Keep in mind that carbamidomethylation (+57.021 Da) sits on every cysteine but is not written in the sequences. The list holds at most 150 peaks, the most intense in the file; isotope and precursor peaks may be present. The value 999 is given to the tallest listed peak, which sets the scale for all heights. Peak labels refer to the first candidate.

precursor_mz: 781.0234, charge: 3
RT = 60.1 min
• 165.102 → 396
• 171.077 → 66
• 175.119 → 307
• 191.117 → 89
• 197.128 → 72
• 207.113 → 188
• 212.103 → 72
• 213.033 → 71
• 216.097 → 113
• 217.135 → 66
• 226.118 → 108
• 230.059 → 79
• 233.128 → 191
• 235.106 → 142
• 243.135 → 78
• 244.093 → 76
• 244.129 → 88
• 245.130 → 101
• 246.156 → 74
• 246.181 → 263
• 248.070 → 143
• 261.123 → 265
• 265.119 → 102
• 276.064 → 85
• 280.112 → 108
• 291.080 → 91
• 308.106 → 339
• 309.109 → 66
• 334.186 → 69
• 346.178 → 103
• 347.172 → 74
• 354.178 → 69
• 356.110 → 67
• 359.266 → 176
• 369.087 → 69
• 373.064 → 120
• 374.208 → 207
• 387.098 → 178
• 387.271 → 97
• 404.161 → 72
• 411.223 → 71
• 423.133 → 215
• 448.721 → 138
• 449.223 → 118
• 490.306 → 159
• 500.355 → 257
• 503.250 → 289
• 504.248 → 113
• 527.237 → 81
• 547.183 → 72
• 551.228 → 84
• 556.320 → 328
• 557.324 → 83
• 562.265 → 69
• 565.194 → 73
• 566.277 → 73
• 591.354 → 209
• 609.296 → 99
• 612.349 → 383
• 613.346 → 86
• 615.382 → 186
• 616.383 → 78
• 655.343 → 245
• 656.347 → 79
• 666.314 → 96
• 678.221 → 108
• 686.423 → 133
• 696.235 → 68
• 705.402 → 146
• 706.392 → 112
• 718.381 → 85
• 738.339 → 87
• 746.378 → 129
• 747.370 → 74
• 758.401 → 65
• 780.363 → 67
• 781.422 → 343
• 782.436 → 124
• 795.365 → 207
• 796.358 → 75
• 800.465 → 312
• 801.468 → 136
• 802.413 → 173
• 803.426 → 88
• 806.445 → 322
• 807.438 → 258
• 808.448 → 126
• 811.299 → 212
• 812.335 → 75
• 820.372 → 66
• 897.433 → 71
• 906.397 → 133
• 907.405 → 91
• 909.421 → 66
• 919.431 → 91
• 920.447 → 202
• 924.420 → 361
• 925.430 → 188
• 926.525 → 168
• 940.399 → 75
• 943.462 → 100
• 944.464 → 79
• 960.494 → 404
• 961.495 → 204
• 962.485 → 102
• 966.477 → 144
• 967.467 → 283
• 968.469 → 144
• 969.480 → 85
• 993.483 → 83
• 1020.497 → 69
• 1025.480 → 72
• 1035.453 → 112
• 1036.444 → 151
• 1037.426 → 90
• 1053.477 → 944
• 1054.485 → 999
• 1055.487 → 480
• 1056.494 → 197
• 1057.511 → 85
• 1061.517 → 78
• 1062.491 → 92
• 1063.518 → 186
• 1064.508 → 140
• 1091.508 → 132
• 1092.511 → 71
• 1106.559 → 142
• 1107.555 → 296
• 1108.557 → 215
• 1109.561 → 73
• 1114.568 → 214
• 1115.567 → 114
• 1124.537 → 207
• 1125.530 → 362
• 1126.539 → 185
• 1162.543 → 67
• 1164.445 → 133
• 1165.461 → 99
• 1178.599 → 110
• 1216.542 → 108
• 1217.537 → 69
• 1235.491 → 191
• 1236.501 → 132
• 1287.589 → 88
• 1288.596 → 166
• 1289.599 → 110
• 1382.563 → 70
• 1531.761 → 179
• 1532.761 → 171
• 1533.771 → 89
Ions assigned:
246.18 → y2 +VK
359.27 → y3 +I
490.31 → y4 +M
591.35 → y5 +T
706.39 → y6 +N[Deamidated]
807.44 → y7 +T
967.47 → y8 +C
1054.49 → y9 +S
1125.53 → y10 +A
1288.60 → y11 +Y
308.11 → b2 +FC
423.13 → b3 +D
551.23 → b4 +K
924.42 → b7 +PYL
1053.48 → b8 +E
527.24 → b8^2
1216.54 → b9 +Y
1287.59 → b10 +A
1035.45 → b8-18
1036.44 → b8-17
280.11 → a2
1025.48 → a8
346.18 → internal-TMI
374.21 → internal-PYL
404.16 → internal-CDK
503.25 → internal-PYLE
504.25 → internal-DKPY
666.31 → internal-PYLEY
309.11 → b2+i
808.45 → y7+i
925.43 → b7+i
968.47 → y8+i
969.48 → y8+2i
1055.49 → y9+i
1056.49 → y9+2i
1126.54 → y10+i
1217.54 → b9+i
1289.60 → y11+i
Candidate sequences:
#1 FCDKPYLEYASCTN[Deamidated]TMIVK: 0.65

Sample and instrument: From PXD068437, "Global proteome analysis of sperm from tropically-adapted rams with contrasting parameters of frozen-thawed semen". The sample analysed here came from Ovis aries. Enzymatic digestion was performed using trypsin. Instrument for these spectra: Q Exactive Plus.